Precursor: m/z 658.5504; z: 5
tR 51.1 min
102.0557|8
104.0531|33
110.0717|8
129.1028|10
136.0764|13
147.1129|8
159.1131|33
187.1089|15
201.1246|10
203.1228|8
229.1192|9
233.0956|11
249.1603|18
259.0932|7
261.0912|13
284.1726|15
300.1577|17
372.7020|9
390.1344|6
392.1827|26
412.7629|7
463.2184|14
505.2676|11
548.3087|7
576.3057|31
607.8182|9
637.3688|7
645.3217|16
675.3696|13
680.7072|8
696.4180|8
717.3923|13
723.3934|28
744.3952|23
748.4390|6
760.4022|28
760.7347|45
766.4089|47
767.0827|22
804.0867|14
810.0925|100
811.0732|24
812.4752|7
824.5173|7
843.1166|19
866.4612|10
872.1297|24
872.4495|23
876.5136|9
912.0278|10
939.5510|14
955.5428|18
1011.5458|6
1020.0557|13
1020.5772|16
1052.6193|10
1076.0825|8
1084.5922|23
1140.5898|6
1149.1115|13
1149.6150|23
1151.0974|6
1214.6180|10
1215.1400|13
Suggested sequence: LYDLAVSVMEEESAEKELSLIDKWLLHK
Confidence: confident, 98%
Theoretical neutral mass: 3287.6999 Da
Mass error: +4.8 ppm
Explained intensity: 73%
Backbone bonds with an ion: 18 of 27
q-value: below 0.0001
From protein: Leucine--tRNA ligase (leuS, Q6LZD2)
Residues: 701-728
Organism: Methanococcus maripaludis
Observed mass: 3287.716 Da
Labelled peaks: imm E 102.0557; imm M 104.0531; imm H 110.0717; y1-H2O 129.1028; imm Y 136.0764; y1 147.1129; internal-VS-CO 159.1131; internal-VS 187.1089; internal-LS 201.1246; internal-DL 229.1192; internal-ME-CO 233.0956; a2 249.1603; internal-EE 259.0932; internal-ME 261.0912; y2 284.1726; internal-DLA 300.1577; internal-MEE 390.1344; b3 392.1827; y6 2+ 412.7629; internal-YDLA 463.2184; b4 505.2676; a5 548.3087; b5 576.3057; y16 3+ 637.3688; b6 675.3696; y5 696.4180; y18 3+ 723.3934; b7-H2O 744.3952; y19 3+ 766.4089; y20 3+ 810.0925; y6 824.5173; y21 3+ 843.1166; y22 3+ 872.1297; y14 2+ 876.5136; y15 2+ 912.0278; y7 939.5510; y16 2+ 955.5428; y17-NH3 2+ 1011.5458; y17 2+ 1020.0557; y8 1052.6193; y18-NH3 2+ 1076.0825; y18 2+ 1084.5922; y19-NH3 2+ 1140.5898; y19 2+ 1149.1115; y19 2+ 13C 1149.6150; y20 2+ 1214.6180

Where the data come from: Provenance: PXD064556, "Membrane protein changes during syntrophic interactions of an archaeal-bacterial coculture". The study's record names Nitratidesulfovibrio vulgaris str. Hildenborough and Methanococcus maripaludis S2. Experimental condition: treatment: monoculture; material: whole cells; medium: CCMA medium, anaerobic, 37 °C; time: stationary phase. The digesting enzyme was trypsin. These are HCD spectra acquired on Orbitrap Exploris 480.